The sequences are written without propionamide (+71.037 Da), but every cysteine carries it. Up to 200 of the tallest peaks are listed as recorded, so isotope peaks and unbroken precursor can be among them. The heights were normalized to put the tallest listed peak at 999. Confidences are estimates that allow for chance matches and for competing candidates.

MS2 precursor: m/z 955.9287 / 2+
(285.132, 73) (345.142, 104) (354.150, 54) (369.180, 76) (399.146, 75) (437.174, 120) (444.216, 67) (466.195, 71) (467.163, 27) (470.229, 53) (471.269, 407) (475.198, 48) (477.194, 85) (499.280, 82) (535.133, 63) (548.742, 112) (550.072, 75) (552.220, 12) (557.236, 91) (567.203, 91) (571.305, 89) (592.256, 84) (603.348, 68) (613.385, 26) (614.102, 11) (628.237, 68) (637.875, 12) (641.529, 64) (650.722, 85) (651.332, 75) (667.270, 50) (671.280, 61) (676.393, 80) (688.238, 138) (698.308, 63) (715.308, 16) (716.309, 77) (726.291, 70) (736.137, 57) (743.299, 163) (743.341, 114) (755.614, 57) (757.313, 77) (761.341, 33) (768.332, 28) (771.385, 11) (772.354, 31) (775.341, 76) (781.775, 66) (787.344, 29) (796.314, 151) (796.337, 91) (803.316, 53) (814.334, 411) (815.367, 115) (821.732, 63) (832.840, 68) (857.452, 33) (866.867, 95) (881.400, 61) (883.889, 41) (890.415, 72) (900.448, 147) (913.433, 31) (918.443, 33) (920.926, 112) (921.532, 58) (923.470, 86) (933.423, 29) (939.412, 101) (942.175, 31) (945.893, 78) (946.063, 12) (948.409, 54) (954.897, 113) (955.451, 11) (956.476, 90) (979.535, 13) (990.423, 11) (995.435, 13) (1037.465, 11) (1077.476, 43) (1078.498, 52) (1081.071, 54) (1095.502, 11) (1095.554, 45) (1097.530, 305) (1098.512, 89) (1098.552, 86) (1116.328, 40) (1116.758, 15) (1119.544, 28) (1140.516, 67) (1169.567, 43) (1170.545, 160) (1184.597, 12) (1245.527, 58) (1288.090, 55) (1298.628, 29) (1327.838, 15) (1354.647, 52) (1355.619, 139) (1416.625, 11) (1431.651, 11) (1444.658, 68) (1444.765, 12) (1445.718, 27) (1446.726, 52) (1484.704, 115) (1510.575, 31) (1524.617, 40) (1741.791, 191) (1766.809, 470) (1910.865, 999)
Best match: GSPGEEWAPEVGEDAPQR - 0.90
Elemental formula: C81H119N23O31 | Monoisotopic mass: 1909.8442 Da | Precursor error: -0.7 ppm | Share of listed intensity explained: 32% | Organism: Homo sapiens | Measured neutral mass: 1909.843 Da | Order taken from the database: G1-S2, P3-E6, P9-V11, G12-D14, A15-R18
Annotation: 471.269 [y4], 698.308 [y6-NH3], 715.308 [a7], 743.299 [b7], 772.354 [y7], 796.337 [b8-H2O], 814.334 [b8], 883.889 [y16^2], 1097.530 [y10], 1354.647 [y12], 1766.809 [y16], 1910.865 [p]

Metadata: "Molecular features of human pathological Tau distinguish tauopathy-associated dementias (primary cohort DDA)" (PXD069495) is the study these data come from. Source species: Homo sapiens. The sample: material: cerebral cortex; clinical group: Alzheimer disease; extract: sarkosyl-insoluble fraction. The protease used was trypsin. These spectra were measured on timsTOF Pro.